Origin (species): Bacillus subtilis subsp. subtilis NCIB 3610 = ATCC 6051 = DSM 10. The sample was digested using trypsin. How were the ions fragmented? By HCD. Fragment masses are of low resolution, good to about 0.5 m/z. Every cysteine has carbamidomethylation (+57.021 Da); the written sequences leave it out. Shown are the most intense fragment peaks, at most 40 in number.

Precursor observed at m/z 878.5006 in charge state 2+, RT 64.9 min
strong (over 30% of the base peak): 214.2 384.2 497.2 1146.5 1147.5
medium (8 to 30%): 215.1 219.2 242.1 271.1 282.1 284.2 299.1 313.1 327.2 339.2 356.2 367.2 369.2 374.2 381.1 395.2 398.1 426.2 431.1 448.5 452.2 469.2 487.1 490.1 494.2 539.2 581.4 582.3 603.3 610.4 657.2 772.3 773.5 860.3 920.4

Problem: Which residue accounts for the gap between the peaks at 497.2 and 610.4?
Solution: The distance between the peaks is 113.2, which fits the residue mass of leucine or isoleucine (L/I), 113.1.

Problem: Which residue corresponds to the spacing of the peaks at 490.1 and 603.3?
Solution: The residue matching the gap of 113.2 is leucine or isoleucine (L/I), residue mass 113.1.

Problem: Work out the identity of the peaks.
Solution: 1146.5 y10+ | 497.2 b6+ | 1147.5 y10+ 13C | 384.2 b5+ | 214.2 b3+ | 469.2 a6+ | 603.3 y5+ | 327.2 b4+ | 490.1 y4+ | 356.2 a5+ | 610.4 b7+ | 299.1 a4+ | 582.3 a7+ | 920.4 y8+

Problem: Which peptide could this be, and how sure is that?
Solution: AAALGLLPEFGLIDVEK
Conf.: 99%